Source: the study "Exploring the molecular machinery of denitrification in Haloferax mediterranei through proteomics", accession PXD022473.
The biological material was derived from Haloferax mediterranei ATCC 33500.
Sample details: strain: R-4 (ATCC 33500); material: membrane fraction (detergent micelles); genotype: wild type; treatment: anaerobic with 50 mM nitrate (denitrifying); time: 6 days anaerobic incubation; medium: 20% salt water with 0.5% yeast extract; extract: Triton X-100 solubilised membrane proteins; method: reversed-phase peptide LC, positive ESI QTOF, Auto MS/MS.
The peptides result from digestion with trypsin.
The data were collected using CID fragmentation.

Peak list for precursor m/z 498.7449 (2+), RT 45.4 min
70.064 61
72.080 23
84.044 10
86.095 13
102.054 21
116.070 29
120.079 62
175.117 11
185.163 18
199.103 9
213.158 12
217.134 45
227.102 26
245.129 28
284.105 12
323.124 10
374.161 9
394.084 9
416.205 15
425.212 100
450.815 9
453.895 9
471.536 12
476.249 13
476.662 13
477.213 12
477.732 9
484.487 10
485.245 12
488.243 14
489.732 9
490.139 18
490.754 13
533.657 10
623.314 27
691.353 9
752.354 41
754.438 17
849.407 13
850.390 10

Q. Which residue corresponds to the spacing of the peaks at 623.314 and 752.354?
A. The spacing of 129.040 matches glutamate (E), whose residue mass is 129.043.

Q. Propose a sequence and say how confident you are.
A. FPETEAFR
Reliability: 95%

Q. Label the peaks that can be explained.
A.
70.064 → imm. P
84.044 → imm. E-H2O
102.054 → imm. E
120.079 → imm. F
175.117 → y1+
217.134 → a2+
227.102 → internal PE
245.129 → b2+
416.205 → y7-H2O++
425.212 → y7++
489.732 → p-H2O++
623.314 → y5+
752.354 → y6+
849.407 → y7+

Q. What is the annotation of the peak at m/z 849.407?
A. The peak at m/z 849.407 is assigned to y7+, which represents the last 7 residues (PETEAFR), charge 1+.

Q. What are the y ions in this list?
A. y1, y5, y6 and y7.

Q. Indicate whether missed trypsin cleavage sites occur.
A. No missed sites.